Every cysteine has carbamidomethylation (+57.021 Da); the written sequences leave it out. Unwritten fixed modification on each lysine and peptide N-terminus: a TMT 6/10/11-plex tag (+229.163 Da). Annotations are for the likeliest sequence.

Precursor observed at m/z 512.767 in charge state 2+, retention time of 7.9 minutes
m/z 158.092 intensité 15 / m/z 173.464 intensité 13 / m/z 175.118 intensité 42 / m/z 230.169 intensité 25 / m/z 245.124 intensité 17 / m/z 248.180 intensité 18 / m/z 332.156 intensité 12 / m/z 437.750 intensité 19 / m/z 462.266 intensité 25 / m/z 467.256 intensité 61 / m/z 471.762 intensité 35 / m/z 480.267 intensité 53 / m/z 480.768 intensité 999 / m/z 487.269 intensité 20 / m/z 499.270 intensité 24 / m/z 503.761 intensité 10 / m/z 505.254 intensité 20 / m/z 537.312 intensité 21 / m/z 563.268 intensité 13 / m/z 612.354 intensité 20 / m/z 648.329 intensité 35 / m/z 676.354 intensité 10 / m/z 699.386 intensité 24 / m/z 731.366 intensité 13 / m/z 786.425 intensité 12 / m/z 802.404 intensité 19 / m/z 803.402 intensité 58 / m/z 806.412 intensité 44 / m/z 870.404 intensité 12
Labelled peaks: {"y1-NH3": 158.092, "y1": 175.118, "cleaved tag": 230.169, "y2-NH3": 245.124, "y3-NH3": 332.156, "y4": 462.266, "p-CH4SO(2+)": 480.768, "b3-CH4SO": 499.270, "p-H2O(2+)": 503.761, "b3": 563.268, "b4-CH4SO": 612.354, "y6": 648.329, "b4": 676.354, "b5-CH4SO": 699.386}
Interpretation: M[Oxidation]GELSSR
Confidence: 90%
Elemental formula: C38[13C]4H74N11[15N]O15S
Intensity explained: 75%
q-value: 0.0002
From protein: Protein transport protein SEC22 (CTHT_0028250, G0S7I4)
Position in protein: 190-196
Species: Chaetomium thermophilum
Measured neutral mass: 1023.519 Da
Stretches of unproven order: G2-E3

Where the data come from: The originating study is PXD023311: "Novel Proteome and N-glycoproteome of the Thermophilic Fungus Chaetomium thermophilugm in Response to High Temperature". Material from Thermochaetoides thermophila was analysed. Experimental condition: strain: CGMCC 3.17990; material: mycelium; medium: CCM medium; time: 3 days growth; temperature: 30, 50 and 55 °C mixed in one TMT set; fraction: 9. For digestion, trypsin was used. Acquisition: HCD on Q Exactive Plus.